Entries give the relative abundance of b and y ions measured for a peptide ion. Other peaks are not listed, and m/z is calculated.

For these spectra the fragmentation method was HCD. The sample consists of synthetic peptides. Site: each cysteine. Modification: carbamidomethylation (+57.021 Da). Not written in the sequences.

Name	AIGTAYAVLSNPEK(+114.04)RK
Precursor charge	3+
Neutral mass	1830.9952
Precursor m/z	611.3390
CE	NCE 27
m/z,rel_int,label
147.113,10,y1
185.128,110,b2
242.150,30,b3
343.198,10,b4
386.227,10,y5²⁺
486.765,20,y7²⁺
543.307,40,y8²⁺
592.841,50,y9²⁺
628.359,100,y10²⁺
709.891,190,y11²⁺
745.410,160,y12²⁺
771.447,50,y5
795.934,80,y13²⁺
824.444,999,y14²⁺
885.490,30,y6
972.522,60,y7
1085.606,50,y8
1184.675,20,y9
1255.712,10,y10
//

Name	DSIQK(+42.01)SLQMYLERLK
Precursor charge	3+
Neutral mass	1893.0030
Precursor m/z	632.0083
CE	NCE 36
m/z,rel_int,label
147.113,100,y1
203.066,220,b2
260.197,70,y2
316.150,30,b3
329.716,30,y5²⁺
411.248,30,y6²⁺
416.298,320,y3
444.209,20,b4
476.768,20,y7²⁺
540.797,80,y8²⁺
545.341,380,y4
597.339,80,y9²⁺
614.314,40,b5
640.855,260,y10²⁺
658.425,659,y5
725.908,340,y11²⁺
789.937,130,y12²⁺
821.488,899,y6
846.479,20,y13²⁺
952.528,999,y7
1080.587,629,y8
1193.671,250,y9
1280.703,539,y10
1450.809,80,y11
//

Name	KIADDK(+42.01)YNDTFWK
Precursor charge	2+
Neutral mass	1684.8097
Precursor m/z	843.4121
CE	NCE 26
m/z,rel_int,label
147.113,310,y1
242.186,180,b2
313.223,150,b3
333.192,639,y2
428.250,260,b4
480.261,200,y3
543.277,240,b5
553.262,20,b9²⁺
581.308,480,y4
603.786,110,b10²⁺
677.320,40,b11²⁺
696.335,110,y5
713.383,120,b6
770.359,90,b12²⁺
779.365,110,y12²⁺
810.378,210,y6
876.446,100,b7
973.441,340,y7
990.489,80,b8
1105.516,390,b9
1143.547,320,y8
1206.564,180,b10
1258.574,360,y9
1353.632,519,b11
1373.601,360,y10
1444.638,999,y11
1539.711,220,b12
1557.722,290,y12
//

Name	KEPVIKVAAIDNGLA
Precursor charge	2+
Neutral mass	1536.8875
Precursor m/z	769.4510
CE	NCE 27
m/z,rel_int,label
203.139,130,y2
258.145,304,b2
260.160,43,y3
374.203,87,y4
454.266,206,b4
468.797,22,b9²⁺
489.230,141,y5
525.340,33,b10²⁺
567.350,467,b5
582.853,163,b11²⁺
602.314,76,y6
639.874,195,b12²⁺
640.882,152,y13²⁺
668.385,879,b13²⁺
673.352,109,y7
695.445,130,b6
705.404,33,y14²⁺
724.927,999,b14²⁺
744.389,87,y8
794.513,228,b7
843.457,65,y9
865.551,250,b8
936.588,185,b9
971.552,195,y10
1049.672,337,b10
1084.636,109,y11
1164.699,174,b11
1278.742,33,b12
1280.757,640,y13
1335.763,130,b13
1409.800,65,y14
//

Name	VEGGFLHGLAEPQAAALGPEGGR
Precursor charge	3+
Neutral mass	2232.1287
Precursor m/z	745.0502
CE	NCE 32
m/z,rel_int,label
175.119,30,y1
229.118,90,b2
258.132,60,y5²⁺
286.643,10,y6²⁺
289.162,130,y3
343.185,20,y7²⁺
418.204,20,y4
515.257,350,y5
555.783,20,b11²⁺
562.296,110,y12²⁺
572.279,999,y6
603.314,20,b6
604.309,80,b12²⁺
668.338,120,b13²⁺
685.363,450,y7
703.857,220,b14²⁺
739.375,110,b15²⁺
740.373,100,b7
756.400,400,y8
774.894,40,b16²⁺
797.394,40,b8
815.918,10,y17²⁺
827.437,360,y9
898.474,310,y10
910.478,90,b9
981.515,150,b10
1003.016,30,y21²⁺
1026.533,40,y11
1110.558,480,b11
1123.585,90,y12
1252.628,20,y13
1323.665,20,y14
1335.669,30,b13
1477.743,10,b15
1548.781,10,b16
//

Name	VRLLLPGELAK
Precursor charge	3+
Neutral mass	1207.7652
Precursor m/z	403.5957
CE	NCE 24
m/z,rel_int,label
147.113,20,y1
218.150,20,y2
241.676,40,b4²⁺
256.177,10,b2
298.218,20,b5²⁺
307.679,999,y6²⁺
331.234,30,y3
364.221,10,y7²⁺
369.261,70,b3
460.277,20,y4
482.345,709,b4
517.298,140,y5
595.429,390,b5
614.351,609,y6
//

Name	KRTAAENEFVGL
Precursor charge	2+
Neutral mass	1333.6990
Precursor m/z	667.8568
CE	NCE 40
m/z,rel_int,label
132.102,240,y1
189.123,420,y2
285.203,80,b2
288.192,80,y3
329.188,60,b6²⁺
386.209,210,b7²⁺
386.251,20,b3
450.730,410,b8²⁺
457.288,80,b4
524.265,100,b9²⁺
528.325,180,b5
573.799,20,b10²⁺
657.368,390,b6
771.411,380,b7
900.453,999,b8
1047.522,300,b9
1146.590,20,b10
1203.612,20,b11
//

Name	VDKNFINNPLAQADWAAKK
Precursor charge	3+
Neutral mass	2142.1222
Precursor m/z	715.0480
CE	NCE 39
m/z,rel_int,label
147.113,480,y1
215.103,220,b2
275.208,729,y2
302.184,20,y5²⁺
343.198,140,b3
346.245,769,y3
359.698,20,y6²⁺
417.282,729,y4
457.241,490,b4
459.246,80,y8²⁺
473.243,280,b8²⁺
494.764,40,y9²⁺
521.769,90,b9²⁺
551.306,30,y10²⁺
578.311,40,b10²⁺
599.833,160,y11²⁺
603.361,829,y5
717.393,330,b6
718.388,450,y6
789.425,569,y7
831.436,280,b7
917.484,360,y8
945.479,519,b8
988.521,999,y9
1101.605,200,y10
1198.658,240,y11
1312.701,30,y12
//

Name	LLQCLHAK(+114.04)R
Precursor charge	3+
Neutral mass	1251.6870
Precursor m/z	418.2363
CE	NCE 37
m/z,rel_int,label
175.119,390,y1
227.175,70,b2
313.180,390,y4²⁺
369.722,80,y5²⁺
417.257,260,y2
449.737,70,y6²⁺
488.294,779,y3
625.353,999,y4
738.437,529,y5
898.468,509,y6
1026.526,40,y7
//

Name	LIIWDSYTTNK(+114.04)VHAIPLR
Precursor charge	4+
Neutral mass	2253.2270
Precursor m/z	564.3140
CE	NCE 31
m/z,rel_int,label
175.119,110,y1
227.175,509,b2
340.259,60,b3
353.722,40,y6²⁺
385.256,549,y3
403.256,40,y7²⁺
455.265,20,y11³⁺
498.340,140,y4
524.325,90,y8²⁺
569.377,190,y5
581.346,280,y9²⁺
586.305,20,b14³⁺
631.870,490,y10²⁺
638.999,110,y15³⁺
676.694,50,y16³⁺
682.394,879,y11²⁺
706.436,310,y6
728.398,50,b6
763.926,280,y12²⁺
805.504,120,y7
807.442,490,y13²⁺
864.955,999,y14²⁺
957.995,230,y15²⁺
1047.642,30,y8
//

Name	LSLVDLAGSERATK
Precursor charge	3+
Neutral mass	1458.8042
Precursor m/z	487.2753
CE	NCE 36
m/z,rel_int,label
147.113,70,y1
201.123,829,b2
248.160,40,y2
314.207,20,b3
374.701,50,y7²⁺
410.220,170,y8²⁺
413.276,20,b4
466.762,140,y9²⁺
475.299,80,y4
524.275,170,y10²⁺
528.303,10,b5
573.809,140,y11²⁺
604.341,50,y5
630.351,50,y12²⁺
673.867,40,y13²⁺
748.395,939,y7
819.432,999,y8
932.516,310,y9
1047.543,549,y10
1146.611,120,y11
//

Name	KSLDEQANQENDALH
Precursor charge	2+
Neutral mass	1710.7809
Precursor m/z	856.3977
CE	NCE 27
m/z,rel_int,label
156.077,999,y1
216.134,30,b2
269.161,220,y2
329.218,40,b3
340.198,150,y3
444.245,220,b4
455.225,60,y4
507.746,10,b9²⁺
569.268,110,y5
570.257,20,y10²⁺
572.267,10,b10²⁺
573.288,70,b5
686.802,120,b12²⁺
698.310,100,y6
701.346,80,b6
722.321,70,b13²⁺
748.834,20,y13²⁺
772.384,120,b7
778.863,20,b14²⁺
792.350,40,y14²⁺
826.369,70,y7
886.427,70,b8
940.412,180,y8
1011.449,180,y9
1014.485,60,b9
1139.508,60,y10
1143.528,60,b10
1257.571,20,b11
1268.550,80,y11
1372.598,50,b12
1383.577,50,y12
1443.635,50,b13
1496.661,20,y13
1556.719,100,b14
1583.693,20,y14
//